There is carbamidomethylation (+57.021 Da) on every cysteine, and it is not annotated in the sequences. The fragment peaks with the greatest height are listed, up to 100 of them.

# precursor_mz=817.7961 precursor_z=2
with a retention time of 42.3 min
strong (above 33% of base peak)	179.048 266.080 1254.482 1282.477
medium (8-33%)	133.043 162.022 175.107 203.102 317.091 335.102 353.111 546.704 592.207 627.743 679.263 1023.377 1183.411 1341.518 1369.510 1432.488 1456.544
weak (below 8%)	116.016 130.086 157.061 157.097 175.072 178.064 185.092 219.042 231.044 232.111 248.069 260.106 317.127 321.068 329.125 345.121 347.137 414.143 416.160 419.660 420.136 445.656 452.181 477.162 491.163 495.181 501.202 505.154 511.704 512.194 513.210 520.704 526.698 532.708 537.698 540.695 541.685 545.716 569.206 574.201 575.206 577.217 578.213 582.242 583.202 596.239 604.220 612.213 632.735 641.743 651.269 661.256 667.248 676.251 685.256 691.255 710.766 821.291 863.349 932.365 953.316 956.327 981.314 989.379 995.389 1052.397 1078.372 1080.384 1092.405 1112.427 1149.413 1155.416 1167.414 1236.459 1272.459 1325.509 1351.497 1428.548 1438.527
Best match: TTCCRPSCCVSSC
Confidence: 99%
Next best: n/a
PTMs: only the fixed ones
Formula: C58H99N21O24S5
Calculated monoisotopic mass: 1633.5775 Da
Matched intensity: 79%
Cleavages seen: 10 of 12
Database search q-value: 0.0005
Order not fixed by the main ion series: P6-S7
Assigned peaks: y1 179.048 | y2 266.080 | y3 353.111 | y4 452.181 | y5 612.213 | y8 956.327 | y9 1112.427 | y10 1272.459 | y11 1432.488 | b2 203.102 | b5 679.263 | b7 863.349 | b8 1023.377 | b8 2+ 512.194 | b9 1183.411 | b9 2+ 592.207 | b10 1282.477 | b10 2+ 641.743 | b11 1369.510 | b11 2+ 685.256 | b12 1456.544 | y2-H2O 248.069 | y3-H2O 335.102 | b2-H2O 185.092 | b3-H2O 345.121 | b4-H2O 505.154 | b5-H2O 661.256 | b9-H2O 2+ 583.202 | b10-H2O 2+ 632.735 | b11-H2O 1351.497 | b11-H2O 2+ 676.251 | b12-H2O 1438.527 | a2 175.107 | a5 651.269 | a8 995.389 | a9 1155.416 | a10 1254.482 | a11 1341.518 | a12 1428.548 | internal-SS-H2O 157.061 | internal-SS 175.072 | internal-CV-CO 232.111 | internal-CV 260.106 | internal-CC 321.068 | internal-CVS-H2O 329.125 | internal-CVS 347.137 | internal-CCV 420.136 | internal-TCCR 578.213 | internal-PSCCV 604.220 | internal-PSCCVS 691.255 | C(cam) immonium 133.043

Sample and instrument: Species listed for the study: Homo sapiens and Mus musculus. Peptides were generated by digestion with trypsin. Instrument used: Q Exactive.